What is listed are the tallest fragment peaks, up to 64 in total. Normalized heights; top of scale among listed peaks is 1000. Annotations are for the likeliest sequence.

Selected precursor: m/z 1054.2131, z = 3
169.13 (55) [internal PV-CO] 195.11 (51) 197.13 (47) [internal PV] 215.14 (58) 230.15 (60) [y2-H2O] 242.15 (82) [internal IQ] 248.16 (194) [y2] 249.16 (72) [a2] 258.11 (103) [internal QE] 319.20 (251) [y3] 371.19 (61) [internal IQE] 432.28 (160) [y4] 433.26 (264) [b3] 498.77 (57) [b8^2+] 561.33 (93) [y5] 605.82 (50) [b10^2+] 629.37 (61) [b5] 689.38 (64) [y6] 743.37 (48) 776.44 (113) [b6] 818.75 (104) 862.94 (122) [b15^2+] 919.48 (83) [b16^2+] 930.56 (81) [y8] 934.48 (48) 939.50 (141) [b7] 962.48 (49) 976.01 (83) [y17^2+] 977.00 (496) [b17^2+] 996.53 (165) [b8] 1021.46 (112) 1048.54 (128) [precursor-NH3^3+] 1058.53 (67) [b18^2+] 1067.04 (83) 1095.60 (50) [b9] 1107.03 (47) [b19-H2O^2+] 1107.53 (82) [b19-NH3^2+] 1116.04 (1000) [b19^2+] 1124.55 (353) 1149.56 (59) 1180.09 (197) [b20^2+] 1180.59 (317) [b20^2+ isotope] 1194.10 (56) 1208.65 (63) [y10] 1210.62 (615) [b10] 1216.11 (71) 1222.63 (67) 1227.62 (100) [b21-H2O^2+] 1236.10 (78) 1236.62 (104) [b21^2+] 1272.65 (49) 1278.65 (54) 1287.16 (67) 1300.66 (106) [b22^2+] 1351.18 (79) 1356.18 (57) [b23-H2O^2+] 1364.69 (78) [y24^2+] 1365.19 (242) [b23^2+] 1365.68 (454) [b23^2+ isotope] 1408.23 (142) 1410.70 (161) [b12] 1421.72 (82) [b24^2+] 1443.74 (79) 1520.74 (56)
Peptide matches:
1. LYRPVFYGVDAETGRLDYDKIQEIATK (prob. 99%)
Mods: none | Calculated monoisotopic mass: 3159.6241 Da | Mass error: -2.1 ppm | Share of listed intensity explained: 80% | Cleavages seen: 19 of 26 | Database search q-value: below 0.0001 | Source protein: Serine hydroxymethyltransferase (glyA, A5FEF4) | Position in protein: 131-157 | Order not shown by the fragments: L1-R3, P4-V5, A11-E12, T13-R15, T26-K27

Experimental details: Derived from Flavobacterium johnsoniae UW101. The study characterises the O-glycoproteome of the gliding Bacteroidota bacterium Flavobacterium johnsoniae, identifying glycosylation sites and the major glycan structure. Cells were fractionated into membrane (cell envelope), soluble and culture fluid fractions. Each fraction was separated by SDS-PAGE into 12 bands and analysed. Experimental condition: strain: UW101; extract: SDS-PAGE gel bands, trypsin digest. Enzyme: trypsin. The instrument in this experiment was Orbitrap Fusion Lumos.